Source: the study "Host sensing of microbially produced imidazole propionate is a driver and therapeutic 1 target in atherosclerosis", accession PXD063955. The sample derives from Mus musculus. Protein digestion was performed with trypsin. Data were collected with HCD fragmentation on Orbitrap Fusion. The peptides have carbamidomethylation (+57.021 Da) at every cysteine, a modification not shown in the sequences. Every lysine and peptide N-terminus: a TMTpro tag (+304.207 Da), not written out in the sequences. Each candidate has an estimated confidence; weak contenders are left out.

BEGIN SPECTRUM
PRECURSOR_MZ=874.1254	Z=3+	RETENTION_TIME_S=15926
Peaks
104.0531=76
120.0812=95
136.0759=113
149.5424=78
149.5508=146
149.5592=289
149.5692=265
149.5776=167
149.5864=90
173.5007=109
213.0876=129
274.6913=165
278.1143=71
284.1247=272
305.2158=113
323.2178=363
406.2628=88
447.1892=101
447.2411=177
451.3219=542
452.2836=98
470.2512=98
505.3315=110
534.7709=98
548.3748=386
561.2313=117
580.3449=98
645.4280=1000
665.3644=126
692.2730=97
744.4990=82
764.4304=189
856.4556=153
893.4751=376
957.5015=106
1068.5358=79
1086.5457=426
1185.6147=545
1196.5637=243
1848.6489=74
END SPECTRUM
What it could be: {"FQFETEVPDAYNMVPPK": 0.99}
Modifications: only the fixed ones
Formula: C109[13C]14H184N22[15N]4O34S
Precursor mass error: +0.1 ppm
Share of listed intensity explained: 66%
Backbone bonds with an ion: 10 of 16
Source protein: NEDD8-conjugating enzyme UBE2F (Ube2f, Q9CY34)
Protein's organism: Mus musculus
Order not shown by the fragments: F3-E4, P8-M13
Interpreted peaks: 104.0531 [immonium M]; 120.0812 [immonium F]; 136.0759 [immonium Y]; 213.0876 [internal PD]; 274.6913 [y(2)++]; 278.1143 [internal YN]; 284.1247 [internal PDA]; 305.2158 [cleaved tag]; 323.2178 [y(3)++]; 447.1892 [internal PDAY]; 451.3219 [y(1)]; 452.2836 [b(1)]; 548.3748 [y(2)]; 561.2313 [internal PDAYN]; 580.3449 [b(2)]; 645.4280 [y(3)]; 692.2730 [internal PDAYNM]; 744.4990 [y(4)]; 856.4556 [b(4)]; 957.5015 [b(5)]; 1068.5358 [b(6)-H2O]; 1086.5457 [b(6)]; 1185.6147 [b(7)]